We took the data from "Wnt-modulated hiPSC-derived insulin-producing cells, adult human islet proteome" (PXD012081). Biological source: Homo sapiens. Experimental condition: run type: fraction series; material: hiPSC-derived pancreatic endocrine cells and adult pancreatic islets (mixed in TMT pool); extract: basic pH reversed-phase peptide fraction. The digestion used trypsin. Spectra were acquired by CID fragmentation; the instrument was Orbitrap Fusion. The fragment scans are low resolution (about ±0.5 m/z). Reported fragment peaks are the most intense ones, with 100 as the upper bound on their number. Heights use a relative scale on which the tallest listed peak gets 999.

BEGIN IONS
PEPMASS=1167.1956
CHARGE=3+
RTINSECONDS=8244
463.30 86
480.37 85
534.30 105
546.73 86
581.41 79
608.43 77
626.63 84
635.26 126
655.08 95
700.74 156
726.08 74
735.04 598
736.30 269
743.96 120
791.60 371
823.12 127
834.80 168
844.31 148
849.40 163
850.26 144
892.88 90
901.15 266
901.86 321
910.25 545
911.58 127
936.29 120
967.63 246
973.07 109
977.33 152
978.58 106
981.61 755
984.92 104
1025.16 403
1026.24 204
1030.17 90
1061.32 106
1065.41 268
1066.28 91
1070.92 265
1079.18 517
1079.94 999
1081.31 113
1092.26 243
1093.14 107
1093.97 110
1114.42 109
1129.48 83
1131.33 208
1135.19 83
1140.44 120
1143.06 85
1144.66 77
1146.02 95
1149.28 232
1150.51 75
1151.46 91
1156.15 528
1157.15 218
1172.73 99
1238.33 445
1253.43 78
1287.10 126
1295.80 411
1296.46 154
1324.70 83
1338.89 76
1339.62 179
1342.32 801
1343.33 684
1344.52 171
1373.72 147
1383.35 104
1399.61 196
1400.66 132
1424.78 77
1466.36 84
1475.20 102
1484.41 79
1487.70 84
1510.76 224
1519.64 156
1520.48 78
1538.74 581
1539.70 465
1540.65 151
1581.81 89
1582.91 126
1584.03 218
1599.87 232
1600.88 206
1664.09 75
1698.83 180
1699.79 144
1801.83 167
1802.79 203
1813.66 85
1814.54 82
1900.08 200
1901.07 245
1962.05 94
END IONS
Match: (tmt)-LHQQLQDC(cam)FSISDC(cam)PVWMDSSTTAQC(cam)R
ID confidence: 99%
Runners-up: none close
Calculated mass: 3498.5628 Da | Mass error: +0.6 ppm | Backbone bonds with an ion: 19 of 26 | From protein: Xylulose kinase (XYLB, O75191) | Position in protein: 121-147 | Species: Homo sapiens | Order not fixed by the main ion series: L1-Q3, Q4-L5, S21-T22, A24-R27
Peaks accounted for:
- 480.37: b_2 or b_6-H2O^2
- 534.30: y_4
- 546.73: b_7^2
- 608.43: b_3
- 626.63: b_8^2
- 635.26: y_5
- 736.30: y_6 or b_4
- 743.96: b_10^2
- 823.12: y_7
- 849.40: b_5
- 901.86: b_13^2
- 910.25: y_8
- 977.33: b_6
- 981.61: b_14^2
- 1025.16: y_9
- 1026.24: y_9 iso1
- 1030.17: b_15^2
- 1079.94: b_16^2
- 1156.15: y_10
- 1157.15: y_10 iso1
- 1172.73: b_17^2
- 1238.33: b_18^2
- 1295.80: b_19^2
- 1338.89: b_20^2
- 1342.32: y_11
- 1343.33: y_11 iso1
- 1373.72: b_21-H2O^2 or y_23-H2O^2
- 1399.61: b_9
- 1400.66: b_9 iso1
- 1538.74: y_13
- 1539.70: y_13 iso1
- 1599.87: b_11
- 1600.88: b_11 iso1
- 1801.83: b_13
- 1802.79: b_13 iso1
- 1813.66: y_15
- 1814.54: y_15 iso1